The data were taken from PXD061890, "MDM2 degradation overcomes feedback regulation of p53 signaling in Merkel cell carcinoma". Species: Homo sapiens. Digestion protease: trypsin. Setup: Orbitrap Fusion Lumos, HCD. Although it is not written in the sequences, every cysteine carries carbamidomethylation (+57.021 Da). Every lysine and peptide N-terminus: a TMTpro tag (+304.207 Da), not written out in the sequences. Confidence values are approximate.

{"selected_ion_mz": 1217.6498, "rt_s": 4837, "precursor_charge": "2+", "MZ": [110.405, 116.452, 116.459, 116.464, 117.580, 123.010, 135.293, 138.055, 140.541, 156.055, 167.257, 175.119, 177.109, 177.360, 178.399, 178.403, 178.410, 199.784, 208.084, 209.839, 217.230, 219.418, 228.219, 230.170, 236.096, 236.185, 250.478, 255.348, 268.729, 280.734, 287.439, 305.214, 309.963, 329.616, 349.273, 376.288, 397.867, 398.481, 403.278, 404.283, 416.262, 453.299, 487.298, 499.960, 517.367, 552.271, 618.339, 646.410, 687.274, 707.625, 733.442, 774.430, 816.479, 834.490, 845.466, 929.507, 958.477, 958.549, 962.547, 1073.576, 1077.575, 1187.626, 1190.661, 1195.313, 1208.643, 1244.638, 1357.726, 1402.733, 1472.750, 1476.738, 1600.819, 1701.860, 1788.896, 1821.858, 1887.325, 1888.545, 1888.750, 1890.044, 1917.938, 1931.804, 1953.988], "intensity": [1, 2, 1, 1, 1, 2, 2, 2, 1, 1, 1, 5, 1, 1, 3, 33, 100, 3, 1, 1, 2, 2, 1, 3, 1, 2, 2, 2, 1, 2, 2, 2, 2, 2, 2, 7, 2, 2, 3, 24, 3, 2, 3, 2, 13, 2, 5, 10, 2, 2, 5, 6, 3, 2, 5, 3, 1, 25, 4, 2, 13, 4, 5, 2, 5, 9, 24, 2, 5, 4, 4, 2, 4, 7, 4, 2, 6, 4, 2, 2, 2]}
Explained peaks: y1 (175.119), y3 (416.262), y4 (487.298), y5 (618.339), y7 (774.430), y8 (845.466), y9 (958.549), y10 (1073.576), y11 (1187.626), y12 (1244.638), y13 (1357.726), y14 (1472.750), y15 (1600.819), y16 (1701.860), y17 (1788.896), y18 (1917.938), b1 (404.283), b2 (517.367), b3 (646.410), b4 (733.442), b5 (834.490), b6 (962.547), b7 (1077.575), b8 (1190.661), b11 (1476.738), b5-18 (816.479), a1 (376.288), precursor-18(2+) (1208.643), whole tag (305.214)
Call: VIESTQDLGNDLAGVMALQR
Match confidence: 0.99
Formula: C97[13C]7H177N27[15N]2O35S
Explained intensity: 47%
Bonds covered: 17 of 19
Protein match: Spectrin beta chain, non-erythrocytic 1 (SPTBN1, Q01082)
Position in protein: 977-996
Taxon: Homo sapiens
Neutral mass: 2433.285 Da